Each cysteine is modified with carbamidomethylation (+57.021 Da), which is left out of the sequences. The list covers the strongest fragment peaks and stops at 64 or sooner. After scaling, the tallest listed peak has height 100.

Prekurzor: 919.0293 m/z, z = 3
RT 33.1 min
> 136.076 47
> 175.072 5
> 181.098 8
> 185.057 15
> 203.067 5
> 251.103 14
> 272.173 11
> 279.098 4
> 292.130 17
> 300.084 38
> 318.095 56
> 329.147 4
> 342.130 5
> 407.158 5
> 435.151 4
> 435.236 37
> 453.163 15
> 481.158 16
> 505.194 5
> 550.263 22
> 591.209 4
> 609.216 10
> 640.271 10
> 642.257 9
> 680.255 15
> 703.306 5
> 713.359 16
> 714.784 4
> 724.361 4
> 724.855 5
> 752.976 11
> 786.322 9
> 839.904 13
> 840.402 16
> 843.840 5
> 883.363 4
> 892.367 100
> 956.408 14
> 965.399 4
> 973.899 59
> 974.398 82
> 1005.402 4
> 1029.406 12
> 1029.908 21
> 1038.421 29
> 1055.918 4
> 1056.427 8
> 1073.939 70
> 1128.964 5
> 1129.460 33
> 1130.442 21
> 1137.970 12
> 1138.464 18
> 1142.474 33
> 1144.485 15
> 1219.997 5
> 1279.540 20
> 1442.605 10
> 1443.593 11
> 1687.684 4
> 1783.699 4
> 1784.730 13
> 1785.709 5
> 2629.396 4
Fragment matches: 136.076 = imm(Y), 175.072 = a_2, 185.057 = b_2-H2O, 203.067 = b_2, 251.103 = internal DY-CO, 272.173 = y_2, 279.098 = internal DY, 292.130 = internal YQ, 300.084 = b_3-H2O, 318.095 = b_3, 329.147 = internal QAE, 342.130 = internal PDE, 407.158 = internal DYQ, 435.236 = y_3, 453.163 = a_4, 481.158 = b_4, 505.194 = internal EYPD, 550.263 = y_4, 591.209 = b_5-H2O, 609.216 = b_5, 640.271 = y_10++, 642.257 = internal PDEYH, 680.255 = b_6, 786.322 = y_12++, 843.840 = y_13++, 883.363 = y_14-H2O++, 892.367 = y_14++, 956.408 = y_7, 973.899 = y_15++, 974.398 = y_15++ iso1, 1029.406 = y_16-H2O++, 1029.908 = y_16-NH3++, 1038.421 = y_16++, 1073.939 = y_17++, 1128.964 = y_18-H2O++, 1129.460 = y_18-NH3++, 1137.970 = y_18++, 1138.464 = y_18++ iso1, 1142.474 = y_9, 1279.540 = y_10, 1442.605 = y_11
Peptide call: DSDYQAEYPDEYHGEYQDDYPR
Conf.: 0.99
Could also be: nothing close
Share of listed intensity explained: 83%

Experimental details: Organism(s): Homo sapiens. Fragmentation method: HCD.